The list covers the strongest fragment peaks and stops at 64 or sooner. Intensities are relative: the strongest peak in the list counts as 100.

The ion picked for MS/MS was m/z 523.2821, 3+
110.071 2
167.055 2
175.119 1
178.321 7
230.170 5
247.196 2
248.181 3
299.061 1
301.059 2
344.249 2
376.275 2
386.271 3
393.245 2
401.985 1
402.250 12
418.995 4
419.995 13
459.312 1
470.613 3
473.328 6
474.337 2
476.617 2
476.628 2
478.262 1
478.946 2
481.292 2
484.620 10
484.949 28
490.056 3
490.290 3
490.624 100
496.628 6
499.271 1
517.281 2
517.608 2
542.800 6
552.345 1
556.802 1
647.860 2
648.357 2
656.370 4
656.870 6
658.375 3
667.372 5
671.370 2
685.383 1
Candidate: [TMT6plex]-RPSDS[Phospho]SRPK[TMT6plex] (0.55) / [TMT6plex]-RPSDSS[Phospho]RPK[TMT6plex] (0.30) / [TMT6plex]-RPS[Phospho]DSSRPK[TMT6plex] (0.10)
Localization is not certain.
Protein match: SNW domain-containing protein 1 (Snw1, Q9CSN1); Location: 516-524
Fragment assignments (top candidate): tag ion at 230.170, y1 at 376.275, b1 at 386.271, y5-98^2 at 393.245, y2 at 473.328, parent-98^3 at 490.624, b7-98^2 at 499.271, parent-18^3 at 517.281, parent-17^3 at 517.608, y8-98^2 at 542.800, b3-18 at 552.345, b4-18 at 667.372, b4 at 685.383

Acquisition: The origin of the sample is Mus musculus. The sample: strain: C57BL/6J; material: quadriceps muscle; extract: TiO2 phosphopeptide enrichment (acetyl-lysine flow-through); sex: female; mixed groups: young, aged, aged + Corylin, pooled reference. The protease used was trypsin. The experiment used Orbitrap Fusion Lumos as its mass spectrometer.